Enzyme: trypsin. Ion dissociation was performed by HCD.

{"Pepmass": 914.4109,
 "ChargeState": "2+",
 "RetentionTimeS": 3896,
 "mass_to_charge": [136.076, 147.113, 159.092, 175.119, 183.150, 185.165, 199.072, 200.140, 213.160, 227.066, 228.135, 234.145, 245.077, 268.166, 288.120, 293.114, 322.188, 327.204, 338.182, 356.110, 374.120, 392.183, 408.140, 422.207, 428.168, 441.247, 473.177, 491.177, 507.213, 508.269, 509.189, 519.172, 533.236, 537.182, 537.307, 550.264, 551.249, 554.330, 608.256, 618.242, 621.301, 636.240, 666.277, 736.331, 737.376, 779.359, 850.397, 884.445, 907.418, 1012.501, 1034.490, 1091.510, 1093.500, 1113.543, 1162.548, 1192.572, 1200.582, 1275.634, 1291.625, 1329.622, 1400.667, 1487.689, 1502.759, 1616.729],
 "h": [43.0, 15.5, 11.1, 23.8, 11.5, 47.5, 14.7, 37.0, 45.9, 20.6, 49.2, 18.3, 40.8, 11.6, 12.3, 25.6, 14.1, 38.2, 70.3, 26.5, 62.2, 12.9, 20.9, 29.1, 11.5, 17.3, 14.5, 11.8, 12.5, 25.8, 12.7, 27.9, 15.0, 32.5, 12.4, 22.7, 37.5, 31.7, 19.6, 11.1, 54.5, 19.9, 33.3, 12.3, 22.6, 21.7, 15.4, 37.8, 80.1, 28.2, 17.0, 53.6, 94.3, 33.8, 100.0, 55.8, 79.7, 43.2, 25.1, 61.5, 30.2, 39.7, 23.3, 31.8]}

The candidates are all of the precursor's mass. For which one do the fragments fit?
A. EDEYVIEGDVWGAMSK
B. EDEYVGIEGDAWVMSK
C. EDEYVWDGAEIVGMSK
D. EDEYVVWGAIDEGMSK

EDEYVVWGAIDEGMSK, option D.

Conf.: firm, 99%
Peaks accounted for: 1162.55 -> b10, 1093.50 -> y10, 907.42 -> y9, 374.12 -> b3, 1192.57 -> y11, 136.08 -> imm(Y), 245.08 -> b2, 551.25 -> y5, 666.28 -> y6, 537.18 -> b4, 422.21 -> y4, 519.17 -> b4-H2O, 356.11 -> b3-H2O, 293.11 -> internal-EY, 1291.63 -> y12, 779.36 -> y7, 408.14 -> internal-DEY, 227.07 -> b2-H2O, 234.15 -> y2, 147.11 -> y1, 850.40 -> y8, 533.24 -> y5-H2O, 392.18 -> internal-EYV, 509.19 -> a4, 159.09 -> imm(W), 618.24 -> b5-H2O
Probably co-isolated: NLVNLIAGGQIDAPDYR (2+), giving 175.12 -> y1, 228.14 -> b2, 327.20 -> b3, 338.18 -> y2, 441.25 -> b4, 550.26 -> y4, 554.33 -> b5, 621.30 -> y5, 736.33 -> y6, 1034.49 -> y9, 1091.51 -> y10, 1275.63 -> y12, 1502.76 -> y14